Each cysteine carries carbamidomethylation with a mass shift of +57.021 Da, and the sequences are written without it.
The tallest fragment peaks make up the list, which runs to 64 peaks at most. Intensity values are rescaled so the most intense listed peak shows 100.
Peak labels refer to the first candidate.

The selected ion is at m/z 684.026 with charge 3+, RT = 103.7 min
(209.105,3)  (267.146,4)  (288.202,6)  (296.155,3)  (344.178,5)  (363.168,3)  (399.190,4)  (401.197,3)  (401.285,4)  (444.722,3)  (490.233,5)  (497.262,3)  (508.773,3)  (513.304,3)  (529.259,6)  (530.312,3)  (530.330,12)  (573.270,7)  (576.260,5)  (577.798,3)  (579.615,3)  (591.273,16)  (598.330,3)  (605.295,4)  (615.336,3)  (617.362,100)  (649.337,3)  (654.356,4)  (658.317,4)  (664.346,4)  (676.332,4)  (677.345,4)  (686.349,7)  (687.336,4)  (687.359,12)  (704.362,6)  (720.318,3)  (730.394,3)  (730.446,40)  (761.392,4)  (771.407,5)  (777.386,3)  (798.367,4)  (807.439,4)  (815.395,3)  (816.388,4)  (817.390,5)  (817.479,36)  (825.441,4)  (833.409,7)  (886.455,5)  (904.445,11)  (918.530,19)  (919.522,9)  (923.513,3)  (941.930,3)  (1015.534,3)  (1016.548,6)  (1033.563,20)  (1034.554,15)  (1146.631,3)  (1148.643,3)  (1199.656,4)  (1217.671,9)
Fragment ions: y2 = 288.202; int FNT = 363.168; y3 = 401.285; b4 = 490.233; y9-NH3²⁺ = 508.773; y4-NH3 = 513.304; y4 = 530.330; b5-H2O = 573.270; b5 = 591.273; y5 = 617.362; b6-H2O = 686.349; b6-NH3 = 687.336; b6 = 704.362; y13²⁺ = 730.394; y6 = 730.446; b7-H2O = 815.395; b7-NH3 = 816.388; y7 = 817.479; b7 = 833.409; b8 = 904.445; y8 = 918.530; y9-H2O = 1015.534; y9 = 1033.563; y10 = 1146.631; y11-H2O = 1199.656; y11 = 1217.671
Sequence: DLFNTLEALDTSISELLR
P(correct): 99%
Runners-up: none
PTMs: none
Molecular formula: C90H148N22O32
Calculated mass: 2049.0630 Da
Intensity explained: 67%
Order taken from the database: D1-N4, L17-R18

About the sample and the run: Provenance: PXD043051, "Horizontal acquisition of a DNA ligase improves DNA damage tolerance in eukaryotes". The sample under study is from Adineta vaga. Sample conditions: material: whole animal soluble protein extract. Peptides were generated by digestion with trypsin. Instrument of acquisition: timsTOF Pro.